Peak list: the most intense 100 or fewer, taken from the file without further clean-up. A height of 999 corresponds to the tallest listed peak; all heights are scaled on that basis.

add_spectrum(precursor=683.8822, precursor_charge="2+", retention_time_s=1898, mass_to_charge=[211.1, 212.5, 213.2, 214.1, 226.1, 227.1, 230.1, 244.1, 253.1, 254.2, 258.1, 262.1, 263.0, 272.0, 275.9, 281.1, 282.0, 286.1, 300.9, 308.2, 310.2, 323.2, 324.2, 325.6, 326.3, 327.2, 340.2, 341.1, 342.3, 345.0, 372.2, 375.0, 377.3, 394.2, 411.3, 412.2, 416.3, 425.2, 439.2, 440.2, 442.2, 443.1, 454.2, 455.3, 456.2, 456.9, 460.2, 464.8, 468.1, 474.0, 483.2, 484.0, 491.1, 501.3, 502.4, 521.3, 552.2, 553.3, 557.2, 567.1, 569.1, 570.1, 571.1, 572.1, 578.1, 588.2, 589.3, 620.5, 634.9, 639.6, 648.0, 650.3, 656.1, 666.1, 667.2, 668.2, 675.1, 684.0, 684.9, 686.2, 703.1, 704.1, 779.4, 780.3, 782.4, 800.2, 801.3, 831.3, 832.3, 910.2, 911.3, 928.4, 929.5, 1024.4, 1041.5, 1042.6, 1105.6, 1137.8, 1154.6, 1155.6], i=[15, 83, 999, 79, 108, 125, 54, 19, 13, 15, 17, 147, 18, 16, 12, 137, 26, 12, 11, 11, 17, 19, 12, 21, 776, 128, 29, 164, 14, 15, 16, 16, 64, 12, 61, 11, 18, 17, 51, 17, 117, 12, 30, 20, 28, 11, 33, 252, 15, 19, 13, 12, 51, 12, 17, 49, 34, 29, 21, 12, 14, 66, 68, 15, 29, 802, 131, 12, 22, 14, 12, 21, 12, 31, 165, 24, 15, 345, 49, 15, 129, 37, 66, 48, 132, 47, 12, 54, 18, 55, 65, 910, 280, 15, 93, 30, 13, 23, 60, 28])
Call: VLLIPKDPNDDK, probability 0.99
PTMs: none
Formula: C61H103N15O20
Intensity explained: 65%
Backbone bonds with an ion: 9 of 11
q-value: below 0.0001
Source protein: Peptide chain release factor 1 (prfA, P45872)
Location: 97-108
Taxon: Bacillus subtilis
Residues the ladder does not order: V1-L2, D11-K12
Identified fragments:
213.2	b2
262.1	y2
326.3	b3
377.3	y3
411.3	a4
439.2	b4
440.2	b4 13C
464.8	y8 2+
491.1	y4
521.3	y9 2+
570.1	y5-H2O
571.1	y5-NH3
572.1	y5-NH3 13C
588.2	y5
589.3	y5 13C
703.1	y6
704.1	y6 13C
779.4	b7
831.3	y7
832.3	y7 13C
911.3	y8-NH3
928.4	y8
929.5	y8 13C
1041.5	y9
1042.6	y9 13C
1154.6	y10
1155.6	y10 13C

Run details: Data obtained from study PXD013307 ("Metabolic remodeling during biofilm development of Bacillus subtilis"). The sample was sourced from Bacillus subtilis subsp. subtilis NCIB 3610 = ATCC 6051 = DSM 10. Proteolysis was carried out with trypsin. Ion dissociation was performed by HCD. Expect fragment mass errors of up to 0.5 m/z.